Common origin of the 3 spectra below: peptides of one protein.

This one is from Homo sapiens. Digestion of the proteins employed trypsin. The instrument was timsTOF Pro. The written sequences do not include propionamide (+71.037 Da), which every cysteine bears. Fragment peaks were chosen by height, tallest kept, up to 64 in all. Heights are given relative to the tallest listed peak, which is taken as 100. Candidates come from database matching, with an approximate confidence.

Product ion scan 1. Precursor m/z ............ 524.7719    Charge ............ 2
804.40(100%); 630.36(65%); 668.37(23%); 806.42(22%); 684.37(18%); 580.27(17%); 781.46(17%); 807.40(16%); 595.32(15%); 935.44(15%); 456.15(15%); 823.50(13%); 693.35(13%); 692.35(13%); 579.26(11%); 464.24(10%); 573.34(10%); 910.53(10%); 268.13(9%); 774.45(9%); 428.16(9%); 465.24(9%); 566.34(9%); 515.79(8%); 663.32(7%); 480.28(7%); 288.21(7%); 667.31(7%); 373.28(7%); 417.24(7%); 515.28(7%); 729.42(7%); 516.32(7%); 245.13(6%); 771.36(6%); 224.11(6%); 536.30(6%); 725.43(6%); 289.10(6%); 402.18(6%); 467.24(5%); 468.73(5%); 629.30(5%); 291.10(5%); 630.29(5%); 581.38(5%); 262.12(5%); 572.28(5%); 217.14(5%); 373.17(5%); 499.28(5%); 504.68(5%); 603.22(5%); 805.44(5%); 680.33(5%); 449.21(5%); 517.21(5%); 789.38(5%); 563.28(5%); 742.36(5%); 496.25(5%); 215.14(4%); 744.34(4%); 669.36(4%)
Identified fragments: y2+ +IR 288.21, y3+ +E 417.24, y4+ +V 516.32, y5+ +G 573.34, y6+ +G 630.36, y7+ +C 804.40, y8+ +M 935.44, b2+ +LM 245.13, a2+ 217.14, int. CGG 289.10
Candidate: LMCGGVEIR (99%)

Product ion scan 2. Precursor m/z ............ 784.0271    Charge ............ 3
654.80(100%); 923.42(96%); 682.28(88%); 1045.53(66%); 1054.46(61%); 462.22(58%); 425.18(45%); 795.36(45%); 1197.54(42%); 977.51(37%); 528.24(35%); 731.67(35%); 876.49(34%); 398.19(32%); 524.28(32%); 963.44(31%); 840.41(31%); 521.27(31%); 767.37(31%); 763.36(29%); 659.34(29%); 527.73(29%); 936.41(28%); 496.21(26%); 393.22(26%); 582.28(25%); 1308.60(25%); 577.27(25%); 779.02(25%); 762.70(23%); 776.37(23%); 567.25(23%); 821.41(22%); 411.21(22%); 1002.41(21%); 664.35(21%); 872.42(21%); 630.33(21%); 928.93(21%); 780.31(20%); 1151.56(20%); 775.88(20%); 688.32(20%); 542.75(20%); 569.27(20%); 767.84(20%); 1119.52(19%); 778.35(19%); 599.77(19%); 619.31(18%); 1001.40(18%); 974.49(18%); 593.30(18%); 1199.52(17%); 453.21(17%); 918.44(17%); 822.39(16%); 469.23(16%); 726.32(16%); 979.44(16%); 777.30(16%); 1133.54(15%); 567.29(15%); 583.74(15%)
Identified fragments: y3+ +M[+15.9949]VK 393.22, y4+ +Q 521.27, y6+ +YH 821.41, y6++ 411.21, y7+ +D 936.41, y9+ +NF 1197.54, y12++ +QMV 778.35, y16++ 963.44, y17+++ +H 688.32, b4+ 425.18, b5+ +A 496.21, b6+ +A 567.25, b7+ +D 682.28, b8+ +I 795.36, b8++ 398.19, b9+ +Q 923.42, b9++ 462.22, b10+ +M 1054.46, b10++ 527.73, b11++ +V 577.27, b17++ 979.44, y7-CH4SO+ 872.42, y9-CH4SO+ 1133.54, b9-H2O++ 453.21, a8+ 767.37, parent-CH4SO+++ 762.70, b10++ iso1 528.24
Candidate: ASEHAADIQMVNFDYHQM[+15.9949]VK (99%)

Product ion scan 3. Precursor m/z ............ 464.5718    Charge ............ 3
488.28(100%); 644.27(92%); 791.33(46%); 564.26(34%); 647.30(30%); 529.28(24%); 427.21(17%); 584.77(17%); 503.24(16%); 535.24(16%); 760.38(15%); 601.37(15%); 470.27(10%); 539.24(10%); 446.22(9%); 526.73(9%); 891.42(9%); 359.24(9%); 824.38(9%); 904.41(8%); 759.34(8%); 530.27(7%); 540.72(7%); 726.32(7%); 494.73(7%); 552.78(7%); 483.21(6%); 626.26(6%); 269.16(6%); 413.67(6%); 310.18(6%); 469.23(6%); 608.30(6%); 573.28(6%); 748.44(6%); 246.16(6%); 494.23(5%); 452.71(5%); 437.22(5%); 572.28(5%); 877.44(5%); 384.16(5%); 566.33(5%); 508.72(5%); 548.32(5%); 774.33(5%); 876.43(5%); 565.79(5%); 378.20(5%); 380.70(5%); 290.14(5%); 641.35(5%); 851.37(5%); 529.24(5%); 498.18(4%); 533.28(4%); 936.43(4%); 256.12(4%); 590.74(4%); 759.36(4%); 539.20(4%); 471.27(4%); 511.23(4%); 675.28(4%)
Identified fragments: y2+ +AR 246.16, y3+ +I 359.24, y4+ +E 488.28, y5+ +I 601.37, y6+ +F 748.44, b4+ 529.24, b5+ +D 644.27, b6+ +F 791.33, b7+ +I 904.41, b7++ 452.71, y4-H2O+ 470.27, b4-H2O+ 511.23, b4-H2O++ 256.12, b5-H2O+ 626.26, b8-NH3++ 508.72, a7+ 876.43, a7+ iso1 877.44
Candidate: ERNEDFIEIAR (99%)

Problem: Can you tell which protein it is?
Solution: Synaptojanin-1 (SYNJ1, O43426).